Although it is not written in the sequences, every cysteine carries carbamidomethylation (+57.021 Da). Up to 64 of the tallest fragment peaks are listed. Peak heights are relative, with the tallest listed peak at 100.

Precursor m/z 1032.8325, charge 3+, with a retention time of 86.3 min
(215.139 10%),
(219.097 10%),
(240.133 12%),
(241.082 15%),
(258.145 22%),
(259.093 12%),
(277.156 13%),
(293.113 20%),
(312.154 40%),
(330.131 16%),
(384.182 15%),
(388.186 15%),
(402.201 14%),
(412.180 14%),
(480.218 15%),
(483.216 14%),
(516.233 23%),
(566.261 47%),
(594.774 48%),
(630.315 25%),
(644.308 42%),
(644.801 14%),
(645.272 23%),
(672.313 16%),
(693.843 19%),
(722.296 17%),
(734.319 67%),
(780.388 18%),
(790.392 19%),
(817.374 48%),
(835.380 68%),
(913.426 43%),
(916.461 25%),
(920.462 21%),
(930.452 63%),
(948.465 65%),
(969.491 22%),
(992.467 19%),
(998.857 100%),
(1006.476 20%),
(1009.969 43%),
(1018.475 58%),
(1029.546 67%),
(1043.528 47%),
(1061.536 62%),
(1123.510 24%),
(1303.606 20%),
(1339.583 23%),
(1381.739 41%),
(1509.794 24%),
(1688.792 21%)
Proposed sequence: GTDGVEYLLIPVDNGTLTDFLEKEEEEA [probable, 90%]
Elemental formula: C136H210N30O52
Calculated monoisotopic mass: 3095.4710 Da
Bonds covered: 8 of 27
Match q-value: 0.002
Organism: Homo sapiens
Residues the ladder does not order: G1-Y7, P11-L17, T18-D19, F20-E22, K23-E26, E27-A28
Matched peaks:
835.380	b8
734.319	y6
948.465	b9
930.452	b9-H2O
1018.475	y18²⁺
817.374	b8-H2O
1043.528	b10-H2O
312.154	internal PVD
1123.510	y9
1339.583	y11
258.145	internal EK
293.113	internal EY
722.296	b7
330.131	y3-H2O
241.082	internal EE-H2O
483.216	internal PVDNG
412.180	b5-H2O
240.133	internal EK-H2O
259.093	internal EE
215.139	internal TL
219.097	y2

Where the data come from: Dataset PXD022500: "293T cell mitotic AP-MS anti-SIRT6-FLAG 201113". Taxonomy: Homo sapiens. Sample conditions: strain: HEK293T; material: cells; treatment: paclitaxel (mitotic arrest); time: mitosis; medium: DMEM with 10% fetal bovine serum; extract: anti-FLAG immunoprecipitation, in-gel digest. For digestion, trypsin was used. Instrument: Q Exactive HF, HCD.